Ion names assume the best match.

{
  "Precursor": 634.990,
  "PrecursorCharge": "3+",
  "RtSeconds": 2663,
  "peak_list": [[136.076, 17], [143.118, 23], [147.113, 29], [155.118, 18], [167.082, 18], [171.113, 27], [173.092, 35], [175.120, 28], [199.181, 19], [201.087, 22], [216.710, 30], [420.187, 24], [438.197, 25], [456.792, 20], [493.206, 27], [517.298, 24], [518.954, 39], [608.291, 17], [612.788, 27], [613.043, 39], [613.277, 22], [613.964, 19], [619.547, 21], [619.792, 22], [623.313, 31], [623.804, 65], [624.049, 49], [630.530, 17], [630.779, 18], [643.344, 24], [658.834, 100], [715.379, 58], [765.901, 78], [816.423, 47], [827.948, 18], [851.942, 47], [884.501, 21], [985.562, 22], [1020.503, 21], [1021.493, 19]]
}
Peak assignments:
  175.120 y1 +R
  623.313 y10^2
  658.834 y11^2 +A
  715.379 y12^2 +I
  765.901 y13^2 +T
  816.423 y14^2 +T
  851.942 y15^2 +A
  201.087 b2 +EA
  608.291 b11^2
  173.092 a2
  136.076 imm(Y)
Peptide: EAATTIAAYWHGTQARR
Probability correct: 0.99
Not ruled out: none in contention
Mods: none; Elemental formula: C83H127N27O25; Monoisotopic mass: 1901.9496 Da; Cleavages seen: 8 of 16; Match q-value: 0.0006; Protein match: Unconventional myosin-Ib (Myo1b, P46735); Protein positions: 781-797; Organism: Mus musculus; Observed mass: 1901.948 Da; Order taken from the database: E1-A2, A8-H11, G12-R16

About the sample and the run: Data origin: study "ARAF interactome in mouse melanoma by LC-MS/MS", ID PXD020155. The sample was sourced from Mus musculus. Recorded for this sample: strain: NRAS-mutated mouse melanoma cells; material: cultured melanoma cells; medium: HAM F-12 with 10% fetal bovine serum; extract: anti-ARAF immunoprecipitation, on-bead tryptic digest. Proteolysis was carried out with trypsin. MS/MS on Q Exactive HF-X, fragmentation by HCD.